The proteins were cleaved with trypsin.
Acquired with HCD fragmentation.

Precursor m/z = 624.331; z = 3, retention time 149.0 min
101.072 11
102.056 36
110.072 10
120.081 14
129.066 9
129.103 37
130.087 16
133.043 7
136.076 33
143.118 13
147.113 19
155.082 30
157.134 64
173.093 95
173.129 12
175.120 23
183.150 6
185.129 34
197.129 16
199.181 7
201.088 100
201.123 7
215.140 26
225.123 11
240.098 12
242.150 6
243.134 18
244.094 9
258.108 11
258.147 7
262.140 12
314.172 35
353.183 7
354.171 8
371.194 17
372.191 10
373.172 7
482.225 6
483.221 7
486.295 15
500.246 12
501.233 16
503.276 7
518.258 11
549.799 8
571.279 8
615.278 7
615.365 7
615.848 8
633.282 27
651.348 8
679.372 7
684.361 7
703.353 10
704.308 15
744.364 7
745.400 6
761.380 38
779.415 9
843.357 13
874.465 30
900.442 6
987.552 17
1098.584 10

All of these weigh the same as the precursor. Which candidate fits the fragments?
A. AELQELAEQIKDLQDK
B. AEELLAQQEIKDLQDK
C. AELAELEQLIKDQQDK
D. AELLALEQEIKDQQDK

The answer is C.

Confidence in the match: 0.99
Peaks accounted for: y1 147.11, y2 262.14, y4 518.26, y5 633.28, y6 761.38, y7 874.47, y8 987.55, y11^2+ 679.37, y13^2+ 779.42, b2 201.09, b3 314.17, y1-18 129.10, y1-17 130.09, y3-18 372.19, y3-17 373.17, y4-18 500.25, y4-17 501.23, y5-18 615.28, y9-17 1098.58, y9-17^2+ 549.80, a2 173.09, int LA-28 157.13, int LA 185.13, int EL-28 215.14, int EL-18 225.12, int EQ-18 240.10, int QL 242.15, int EL 243.13, int DQ 244.09, int EQ 258.11, int LEQ-18 353.18, int LEQ 371.19, immonium Q 101.07, immonium E 102.06